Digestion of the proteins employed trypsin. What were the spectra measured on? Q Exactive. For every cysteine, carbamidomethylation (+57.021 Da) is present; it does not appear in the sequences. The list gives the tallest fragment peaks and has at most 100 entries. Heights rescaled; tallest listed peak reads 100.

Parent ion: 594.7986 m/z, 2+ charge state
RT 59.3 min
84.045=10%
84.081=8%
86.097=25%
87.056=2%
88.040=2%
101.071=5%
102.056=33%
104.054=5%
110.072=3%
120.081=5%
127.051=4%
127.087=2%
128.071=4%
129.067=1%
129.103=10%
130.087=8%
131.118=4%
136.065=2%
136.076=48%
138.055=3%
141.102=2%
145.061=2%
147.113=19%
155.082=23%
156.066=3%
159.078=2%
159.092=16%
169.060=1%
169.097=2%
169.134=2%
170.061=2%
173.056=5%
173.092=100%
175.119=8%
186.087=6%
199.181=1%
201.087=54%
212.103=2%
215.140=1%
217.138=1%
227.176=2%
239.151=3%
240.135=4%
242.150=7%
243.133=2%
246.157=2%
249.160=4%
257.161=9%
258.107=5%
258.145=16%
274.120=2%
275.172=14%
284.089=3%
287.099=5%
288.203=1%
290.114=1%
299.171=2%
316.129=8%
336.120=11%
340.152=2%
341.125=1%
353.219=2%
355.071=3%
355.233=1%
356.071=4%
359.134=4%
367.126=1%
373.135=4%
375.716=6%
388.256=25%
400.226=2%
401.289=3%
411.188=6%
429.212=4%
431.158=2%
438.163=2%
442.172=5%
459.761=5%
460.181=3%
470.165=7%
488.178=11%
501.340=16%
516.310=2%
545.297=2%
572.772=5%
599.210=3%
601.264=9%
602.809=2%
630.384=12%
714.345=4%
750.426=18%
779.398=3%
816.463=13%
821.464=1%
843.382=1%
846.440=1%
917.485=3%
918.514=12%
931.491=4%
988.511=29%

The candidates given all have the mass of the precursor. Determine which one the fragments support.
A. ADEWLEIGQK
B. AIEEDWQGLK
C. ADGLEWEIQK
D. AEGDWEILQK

D, namely AEGDWEILQK.

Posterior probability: 99%
Peak assignments: 147.11 y_1, 275.17 y_2, 388.26 y_3, 501.34 y_4, 630.38 y_5, 816.46 y_6, 931.49 y_7, 988.51 y_8, 201.09 b_2, 258.11 b_3, 373.14 b_4, 129.10 y_1-H2O, 130.09 y_1-NH3, 257.16 y_2-H2O, 258.15 y_2-NH3, 400.23 y_6-NH3++, 173.09 a_2, 199.18 int IL-CO, 215.14 int EI-CO, 227.18 int IL, 242.15 int LQ, 243.13 int EI, 316.13 int WE, 355.23 int ILQ, 359.13 int GDW, 429.21 int WEI, 431.16 int DWE, 488.18 int EGDW, 84.05 imm. E-H2O, 84.08 imm. K-NH3, 86.10 imm. L/I, 88.04 imm. D, 101.07 imm. Q, 102.06 imm. E, 159.09 imm. W
Probable co-eluting peptide: GDYIMDGNPAPHDILR, 3+, precursor 595.29. Ions: 173.06 b_2, 175.12 y_1, 288.20 y_2, 336.12 b_3, 401.29 y_3, 750.43 y_6, 821.46 y_7, 918.51 y_8